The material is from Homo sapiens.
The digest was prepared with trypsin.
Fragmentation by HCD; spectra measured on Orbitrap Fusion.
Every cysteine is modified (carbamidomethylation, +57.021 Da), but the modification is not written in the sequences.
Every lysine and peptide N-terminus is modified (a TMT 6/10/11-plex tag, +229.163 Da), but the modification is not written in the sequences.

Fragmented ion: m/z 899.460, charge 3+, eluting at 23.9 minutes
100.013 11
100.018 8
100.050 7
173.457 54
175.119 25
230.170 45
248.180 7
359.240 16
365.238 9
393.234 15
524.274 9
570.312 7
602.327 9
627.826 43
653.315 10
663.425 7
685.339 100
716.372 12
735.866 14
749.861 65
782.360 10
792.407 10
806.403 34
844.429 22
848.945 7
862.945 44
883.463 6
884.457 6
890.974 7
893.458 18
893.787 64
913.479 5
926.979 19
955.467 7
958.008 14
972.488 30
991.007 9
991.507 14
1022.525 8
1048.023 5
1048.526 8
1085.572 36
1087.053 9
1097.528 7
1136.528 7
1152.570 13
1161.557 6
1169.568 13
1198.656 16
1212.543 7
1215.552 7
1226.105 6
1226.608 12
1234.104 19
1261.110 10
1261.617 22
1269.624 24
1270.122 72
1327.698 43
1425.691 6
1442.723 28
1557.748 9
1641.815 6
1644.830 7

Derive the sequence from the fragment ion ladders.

The precursor ion (m/z 899.460, charge 3+) has a neutral mass of 2695.358 Da.

Start at 19.018 (water plus a proton) and follow the y series from the C-terminus:
y1 175.119: +156.101 = R
y3 359.240: +184.121 = a gap that could be A + L/I
y5 602.327: +243.087 = a gap that could be D + Q, or E + N, or G + W
y6 716.372: +114.045 = N
y7 844.429: +128.057 = Q
y8 972.488: +128.059 = Q
y9 1085.572: +113.084 = L/I
y10 1198.656: +113.084 = L/I
y11 1327.698: +129.042 = E
y12 1442.723: +115.025 = D
y13 1557.748: +115.025 = D
MH+ exceeds the last y ion by 1138.62, corresponding to a stretch of undetermined residues

b series, read from the N-terminus, starting from a proton (1.007):
b1 393.234: +392.227 = Y with the terminal +229.16
b2 524.274: +131.040 = M
b3 653.315: +129.041 = E
b4 782.360: +129.045 = E

Between the cleavages of b 782.360 and y 1557.748, by the precursor mass: 357.26 = K(+229.16)

What the steps support is YMEEKDDELLQQN(243.087 Da)(184.121 Da)R; they leave the rest open. L is written for L/I.

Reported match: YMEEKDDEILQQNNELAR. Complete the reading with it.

Gap 243.087 -> NE (243.086)
Gap 184.121 -> LA (184.121)
Total: 2695.353 Da calculated, 2695.358 Da from the precursor.

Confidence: very high, 99%
Matched peaks: y1 (175.12); cleaved tag (230.17); y3 (359.24); a1 (365.24); b1 (393.23); b2 (524.27); b5 2+ (570.31); y5 (602.33); b6 2+ (627.83); b3 (653.32); b7 2+ (685.34); y6 (716.37); b8 2+ (749.86); b4 (782.36); b9 2+ (806.40); y7 (844.43); b10 2+ (862.95); p-H2O 3+ (893.46); p-NH3 3+ (893.79); b11 2+ (926.98); y8-NH3 (955.47); y14 2+ (958.01); y8 (972.49); b12 2+ (991.01); b12 2+ M+1 (991.51); y15 2+ (1022.53); b13 2+ (1048.02); b13 2+ M+1 (1048.53); y9 (1085.57); y16 2+ (1087.05); y17 2+ (1152.57); b15 2+ (1169.57); y10 (1198.66); b16 2+ (1226.11); b16 2+ M+1 (1226.61); y11 (1327.70); y12-NH3 (1425.69); y12 (1442.72); y13 (1557.75)